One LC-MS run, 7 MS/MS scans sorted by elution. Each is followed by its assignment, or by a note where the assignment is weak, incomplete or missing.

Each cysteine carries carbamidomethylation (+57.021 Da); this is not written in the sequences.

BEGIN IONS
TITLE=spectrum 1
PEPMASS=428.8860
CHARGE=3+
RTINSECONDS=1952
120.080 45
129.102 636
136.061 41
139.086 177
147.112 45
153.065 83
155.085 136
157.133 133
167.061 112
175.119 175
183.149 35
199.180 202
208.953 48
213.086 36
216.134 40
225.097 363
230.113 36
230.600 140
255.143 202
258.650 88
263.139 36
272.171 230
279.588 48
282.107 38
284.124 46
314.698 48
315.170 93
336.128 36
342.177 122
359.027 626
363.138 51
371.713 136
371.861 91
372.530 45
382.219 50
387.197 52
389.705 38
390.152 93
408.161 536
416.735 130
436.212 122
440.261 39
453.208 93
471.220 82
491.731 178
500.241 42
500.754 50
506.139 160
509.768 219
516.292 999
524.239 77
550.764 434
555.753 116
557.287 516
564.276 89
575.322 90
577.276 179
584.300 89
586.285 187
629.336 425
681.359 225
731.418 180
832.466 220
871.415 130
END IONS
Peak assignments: 175.119 y1 +R, 272.171 y2 +P, 314.698 y5^2+ +SLR, 871.415 y6 +Y[Phospho], 436.212 y6^2+, 500.241 y7^2+ +Q, 550.764 y8^2+ +T, 586.285 y9^2+ +A, 255.143 y2-NH3, 491.731 y7-NH3^2+, 577.276 y9-H2O^2+, 157.133 a2
Candidate: IATQY[Phospho]SLRPR (0.99)
Share of listed intensity explained: 20%; Stretches of unproven order: S6-R8

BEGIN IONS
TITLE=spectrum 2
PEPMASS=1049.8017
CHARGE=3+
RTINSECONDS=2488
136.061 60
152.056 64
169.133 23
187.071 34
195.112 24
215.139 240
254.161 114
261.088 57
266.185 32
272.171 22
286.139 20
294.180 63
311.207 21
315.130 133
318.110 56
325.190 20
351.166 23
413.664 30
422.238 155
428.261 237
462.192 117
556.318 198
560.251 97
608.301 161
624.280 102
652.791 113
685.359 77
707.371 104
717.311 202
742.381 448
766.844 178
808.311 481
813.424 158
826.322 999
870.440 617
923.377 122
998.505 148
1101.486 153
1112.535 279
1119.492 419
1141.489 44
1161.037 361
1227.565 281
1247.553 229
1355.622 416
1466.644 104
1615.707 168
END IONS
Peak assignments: 215.139 y2 +PV, 428.261 y4 +GR, 556.318 y5 +Q, 685.359 y6 +E, 742.381 y7 +G, 813.424 y8 +A, 870.440 y9 +G, 998.505 y10 +Q, 1112.535 y11 +N, 1227.565 y12 +D, 1355.622 y14 +GA, 1615.707 y16 +ME, 254.161 b2 +RP, 826.322 b6, 413.664 b6^2+, 923.377 b7 +P, 462.192 b7^2+, 1119.492 b9 +PV, 560.251 b9^2+, 1247.553 b10 +Q, 624.280 b10^2+, 652.791 b11^2+ +G, 717.311 b12^2+ +E, 766.844 b13^2+ +V, 1466.644 y15-H2O, 808.311 b6-H2O, 1101.486 b9-H2O, 187.071 GE internal, 195.112 PP internal, 261.088 ME internal, 286.139 GEV internal, 294.180 PPV internal, 315.130 QGE internal, 318.110 MEG internal, 422.238 PPVQ internal, 608.301 PPVQGE internal
Candidate: RPQY[Phospho]SNPPVQGEVMEGADNQGAGEQGRPV (0.99)
Share of listed intensity explained: 91%; Stretches of unproven order: R1-P2, Q3-N6, P8-V9, M14-E15, G16-A17, G26-R27, P28-V29

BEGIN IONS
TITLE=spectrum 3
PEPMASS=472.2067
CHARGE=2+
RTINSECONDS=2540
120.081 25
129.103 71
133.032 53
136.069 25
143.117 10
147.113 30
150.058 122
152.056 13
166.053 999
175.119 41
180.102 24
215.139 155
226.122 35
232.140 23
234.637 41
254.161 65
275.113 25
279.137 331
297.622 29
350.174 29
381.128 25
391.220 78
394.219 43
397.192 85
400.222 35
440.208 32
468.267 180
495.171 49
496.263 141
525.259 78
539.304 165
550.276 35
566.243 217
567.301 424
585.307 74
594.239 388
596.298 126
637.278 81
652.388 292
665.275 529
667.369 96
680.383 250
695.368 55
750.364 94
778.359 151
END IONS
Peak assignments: 166.053 y1 +M[Oxidation], 279.137 y2 +L, 350.174 y3 +A, 381.128 b3 +RGS[Phospho], 495.171 b4 +N, 594.239 b5 +V, 297.622 b5^2+, 665.275 b6 +A, 778.359 b7 +L, 215.139 y2-CH4SO, 397.192 b4-H3PO4, 496.263 b5-H3PO4, 567.301 b6-H3PO4, 680.383 b7-H3PO4, 566.243 a5, 637.278 a6, 750.364 a7, 440.208 parent-CH4SO^2+
Candidate: RGS[Phospho]NVALM[Oxidation] (0.99)
Share of listed intensity explained: 68%; Stretches of unproven order: R1-S3

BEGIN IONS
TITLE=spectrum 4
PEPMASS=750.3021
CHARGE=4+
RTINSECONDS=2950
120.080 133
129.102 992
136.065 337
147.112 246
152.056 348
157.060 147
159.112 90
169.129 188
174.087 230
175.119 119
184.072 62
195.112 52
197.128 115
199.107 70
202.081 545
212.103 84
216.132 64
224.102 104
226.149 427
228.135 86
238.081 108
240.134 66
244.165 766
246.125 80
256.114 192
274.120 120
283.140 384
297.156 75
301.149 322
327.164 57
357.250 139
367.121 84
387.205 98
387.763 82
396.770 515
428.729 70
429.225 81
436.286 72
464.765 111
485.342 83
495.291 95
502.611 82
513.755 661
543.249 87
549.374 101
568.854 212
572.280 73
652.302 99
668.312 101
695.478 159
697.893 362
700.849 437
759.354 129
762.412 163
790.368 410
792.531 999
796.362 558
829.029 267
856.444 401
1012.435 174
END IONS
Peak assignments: 147.112 y1 +K, 244.165 y2 +P, 357.250 y3 +L, 485.342 y4 +K, 695.478 y6 +PI, 792.531 y7 +P, 396.770 y7^2+, 568.854 y10^2+ +SKE, 697.893 y12^2+ +EE, 762.412 y13^2+ +E, 202.081 b2 +NS, 301.149 b3 +V, 129.102 y1-H2O, 184.072 b2-H2O, 283.140 b3-H2O, 174.087 a2, 549.374 PPIKL internal
Candidate: NSVQS[Phospho]GES[Phospho]DS[Phospho]DEEEESKEPPIKLPK (0.80)

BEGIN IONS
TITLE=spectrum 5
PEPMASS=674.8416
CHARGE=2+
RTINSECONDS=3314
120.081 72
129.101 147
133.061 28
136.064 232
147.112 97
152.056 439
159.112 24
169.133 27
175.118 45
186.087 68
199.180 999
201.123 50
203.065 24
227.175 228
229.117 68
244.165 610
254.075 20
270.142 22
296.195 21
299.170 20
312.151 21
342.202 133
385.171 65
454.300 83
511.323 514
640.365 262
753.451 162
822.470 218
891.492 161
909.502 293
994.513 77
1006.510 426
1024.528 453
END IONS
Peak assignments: 147.112 y1 +K, 244.165 y2 +P, 454.300 y4 +PL, 511.323 y5 +G, 640.365 y6 +E, 753.451 y7 +L, 227.175 b2 +LL, 342.202 b3 +D, 129.101 y1-H2O, 822.470 y8-H3PO4, 909.502 y9-H3PO4, 1024.528 y10-H3PO4, 199.180 a2, 201.123 LD-CO internal, 203.065 DS internal, 229.117 LD internal
Candidate: LLDSS[Phospho]LEGPLPK (0.80); LLDS[Phospho]SLEGPLPK (0.20)

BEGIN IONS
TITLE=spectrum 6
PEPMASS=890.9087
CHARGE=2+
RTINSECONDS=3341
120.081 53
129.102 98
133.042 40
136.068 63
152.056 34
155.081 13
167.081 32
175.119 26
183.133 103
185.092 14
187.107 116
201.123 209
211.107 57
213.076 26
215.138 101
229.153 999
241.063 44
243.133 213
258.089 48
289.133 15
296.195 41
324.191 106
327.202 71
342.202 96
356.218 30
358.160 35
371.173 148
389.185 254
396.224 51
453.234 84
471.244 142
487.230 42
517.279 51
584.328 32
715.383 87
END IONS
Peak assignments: 229.153 y2 +PI, 389.185 y3 +C, 517.279 y4 +K, 715.383 y6 +PT, 342.202 b3 +EVI, 471.244 b4 +E, 584.328 b5 +I, 371.173 y3-H2O, 211.107 b2-H2O, 324.191 b3-H2O, 453.234 b4-H2O, 201.123 a2, 215.138 IE-CO internal, 243.133 IE internal, 258.089 CP internal, 289.133 KC internal, 327.202 PTK internal, 356.218 IEI internal, 358.160 IED internal, 487.230 PTKC internal, 133.042 immonium C(cam)
Candidate: EVIEIEDAS[Phospho]PTKCPI (0.99)
Share of listed intensity explained: 80%; Stretches of unproven order: E1-I3, E6-S9, P10-T11, P14-I15

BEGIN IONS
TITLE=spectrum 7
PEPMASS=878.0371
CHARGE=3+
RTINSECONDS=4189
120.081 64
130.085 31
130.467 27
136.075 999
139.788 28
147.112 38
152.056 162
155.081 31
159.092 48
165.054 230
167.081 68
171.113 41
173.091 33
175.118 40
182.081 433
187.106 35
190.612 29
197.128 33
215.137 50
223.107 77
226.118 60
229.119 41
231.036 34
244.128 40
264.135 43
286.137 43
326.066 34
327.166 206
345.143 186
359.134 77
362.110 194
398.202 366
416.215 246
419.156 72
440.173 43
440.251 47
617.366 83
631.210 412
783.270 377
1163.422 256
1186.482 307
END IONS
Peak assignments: 182.081 y1 +Y, 345.143 y2 +Y, 1163.422 y10, 226.118 b3 +AGP, 327.166 b4 +T, 440.251 b5 +L, 1186.482 b12, 155.081 GP internal, 171.113 LG internal, 197.128 TL-H2O internal, 215.137 TL internal, 229.119 DL internal, 286.137 DLG internal, 362.110 PPS[Phospho] internal, 631.210 PPS[Phospho]PGD internal, 136.075 immonium Y
Candidate: AGPTLTDENGDDLGLPPS[Phospho]PGDTSYY (0.80)

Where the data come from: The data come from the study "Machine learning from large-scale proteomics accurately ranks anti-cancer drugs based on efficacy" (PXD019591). Sample from Homo sapiens. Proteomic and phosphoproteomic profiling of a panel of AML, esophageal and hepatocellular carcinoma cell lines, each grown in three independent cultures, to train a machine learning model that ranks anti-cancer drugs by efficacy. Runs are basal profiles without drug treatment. The sample: material: cancer cell line. Proteolysis: trypsin. Run on Q Exactive Plus.